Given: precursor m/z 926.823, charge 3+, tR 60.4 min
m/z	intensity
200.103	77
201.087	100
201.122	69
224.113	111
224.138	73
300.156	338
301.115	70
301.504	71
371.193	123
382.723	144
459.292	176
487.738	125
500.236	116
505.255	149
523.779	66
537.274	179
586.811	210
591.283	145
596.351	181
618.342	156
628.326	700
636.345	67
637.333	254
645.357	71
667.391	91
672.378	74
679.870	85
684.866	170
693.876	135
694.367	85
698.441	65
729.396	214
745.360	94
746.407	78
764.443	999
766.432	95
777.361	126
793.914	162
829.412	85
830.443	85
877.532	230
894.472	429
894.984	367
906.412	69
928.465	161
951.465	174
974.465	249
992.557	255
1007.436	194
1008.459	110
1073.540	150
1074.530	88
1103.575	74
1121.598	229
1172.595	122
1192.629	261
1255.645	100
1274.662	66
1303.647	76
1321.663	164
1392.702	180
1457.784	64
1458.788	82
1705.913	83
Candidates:
1. DALAEVTHHVVTLAEAEDLPAHGAALK [99%]
Backbone bonds with an ion: 17 of 26
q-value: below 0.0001
Order not fixed by the main ion series: D1-L3, V6-H9, G23-K27
Explained peaks:
200.10	int. GAA
201.09	int. AE
201.12	int. VT
300.16	b3
371.19	b4
382.72	y8++
459.29	y5
487.74	b9++
500.24	b5
505.26	int. PAHGAA
537.27	b10++
586.81	b11++
596.35	y6
628.33	b12-H2O++
637.33	b12++
667.39	y7
684.87	b13-H2O++
693.88	b13++
729.40	b14++
764.44	y8
793.91	b15++
877.53	y9
894.47	y18-NH3++
951.47	b18++
974.47	b9
992.56	y10
1073.54	b10
1103.58	y11-H2O
1121.60	y11
1172.60	b11
1192.63	y12
1255.65	b12-H2O
1303.65	y13-H2O
1321.66	y13
1392.70	y14
1457.78	b14
1458.79	b14 isotope
1705.91	y17

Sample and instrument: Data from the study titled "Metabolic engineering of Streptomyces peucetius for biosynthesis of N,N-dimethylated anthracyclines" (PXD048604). Taxonomy: Streptomyces peucetius subsp. caesius. The protease here was trypsin. Spectra from Q Exactive HF, fragmentation method HCD.